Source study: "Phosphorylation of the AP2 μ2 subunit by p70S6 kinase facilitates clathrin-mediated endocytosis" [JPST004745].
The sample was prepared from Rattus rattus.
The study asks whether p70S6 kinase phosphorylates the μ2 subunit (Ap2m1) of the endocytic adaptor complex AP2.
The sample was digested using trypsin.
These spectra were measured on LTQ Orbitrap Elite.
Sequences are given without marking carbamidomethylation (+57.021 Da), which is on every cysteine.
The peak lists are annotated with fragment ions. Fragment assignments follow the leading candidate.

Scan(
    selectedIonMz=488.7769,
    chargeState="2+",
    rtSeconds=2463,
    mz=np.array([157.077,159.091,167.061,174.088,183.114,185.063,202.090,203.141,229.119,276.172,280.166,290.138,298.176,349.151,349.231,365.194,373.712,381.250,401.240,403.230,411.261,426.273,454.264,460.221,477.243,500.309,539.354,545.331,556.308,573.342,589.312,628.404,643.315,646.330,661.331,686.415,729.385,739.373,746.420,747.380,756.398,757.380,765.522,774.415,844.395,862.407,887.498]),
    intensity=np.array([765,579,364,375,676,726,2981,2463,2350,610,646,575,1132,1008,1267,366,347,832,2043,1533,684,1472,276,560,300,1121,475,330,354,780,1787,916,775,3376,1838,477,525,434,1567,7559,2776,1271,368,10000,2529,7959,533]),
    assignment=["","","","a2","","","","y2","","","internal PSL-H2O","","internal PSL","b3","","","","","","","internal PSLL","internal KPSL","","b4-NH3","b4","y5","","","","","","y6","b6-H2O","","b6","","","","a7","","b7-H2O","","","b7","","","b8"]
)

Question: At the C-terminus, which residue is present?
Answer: Residue: alanine (A).

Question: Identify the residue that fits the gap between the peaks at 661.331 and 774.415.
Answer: The match is leucine or isoleucine (L/I): gap 113.084, residue mass 113.084.

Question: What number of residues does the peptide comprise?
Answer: It contains 9 residues.

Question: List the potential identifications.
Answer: SNFKPSLLA
Match confidence: 0.99
Could also be: none found

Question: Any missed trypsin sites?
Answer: No site was missed.